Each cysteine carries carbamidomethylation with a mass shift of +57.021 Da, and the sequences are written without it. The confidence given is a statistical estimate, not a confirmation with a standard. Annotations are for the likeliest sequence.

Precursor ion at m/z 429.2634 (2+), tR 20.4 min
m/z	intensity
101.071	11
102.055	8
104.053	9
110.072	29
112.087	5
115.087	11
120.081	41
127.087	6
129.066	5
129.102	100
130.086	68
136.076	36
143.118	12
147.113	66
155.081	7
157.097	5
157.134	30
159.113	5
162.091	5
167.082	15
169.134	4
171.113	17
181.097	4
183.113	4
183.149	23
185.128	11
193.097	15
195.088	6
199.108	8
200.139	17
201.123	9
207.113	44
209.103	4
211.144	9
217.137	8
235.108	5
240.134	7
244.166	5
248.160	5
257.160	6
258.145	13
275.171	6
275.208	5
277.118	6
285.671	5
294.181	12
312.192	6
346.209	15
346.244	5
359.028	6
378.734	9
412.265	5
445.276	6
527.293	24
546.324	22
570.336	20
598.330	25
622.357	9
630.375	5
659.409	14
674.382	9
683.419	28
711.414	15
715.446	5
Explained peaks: 129.10 (y1-H2O) | 130.09 (y1-NH3) | 147.11 (y1) | 683.42 (a7) | 598.33 (b6) | 527.29 (b5) | 570.34 (a6) | 711.41 (b7) | 115.09 (a2) | 715.45 (y6) | 412.27 (b4) | 112.09 (imm(R-NH3))
Matches:
- AALRDALK 98%
Modified residues: none; Calculated mass: 856.5131 Da; Error: -0.9 ppm; Bonds covered: 5 of 7; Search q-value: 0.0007; Protein: Apolipoprotein L 10A (Apol10a, Q8CCA5); Position in protein: 59-66; Residues whose order the peaks leave open: L3-R4

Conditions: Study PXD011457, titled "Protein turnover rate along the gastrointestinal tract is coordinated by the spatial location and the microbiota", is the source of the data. The sample originates from Mus musculus. Experimental condition: fraction: SAX fraction pH 11. Enzyme used for proteolysis: trypsin. The method of fragmentation was HCD.